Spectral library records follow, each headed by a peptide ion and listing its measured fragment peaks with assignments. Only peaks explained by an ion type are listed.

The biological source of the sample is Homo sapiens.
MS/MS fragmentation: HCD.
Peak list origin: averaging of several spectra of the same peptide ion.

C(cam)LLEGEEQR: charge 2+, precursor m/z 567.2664
peak 133.042 I=133 (a1)
peak 175.118 I=116 (y1)
peak 215.139 I=27 (internal-LE-CO)
peak 243.133 I=43 (internal-LE)
peak 246.126 I=957 (a2)
peak 274.121 I=377 (b2)
peak 286.151 I=26 (y2-NH3)
peak 303.177 I=108 (y2)
peak 387.205 I=136 (b3)
peak 432.219 I=72 (y3)
peak 561.261 I=38 (y4)
peak 601.255 I=17 (y5-NH3)
peak 618.283 I=501 (y5)
peak 729.315 I=74 (y6-H2O)
peak 747.325 I=588 (y6)
peak 860.409 I=999 (y7)
peak 973.490 I=71 (y8)
peak 974.496 I=76 (y8 isotope)
ID confidence: 0.99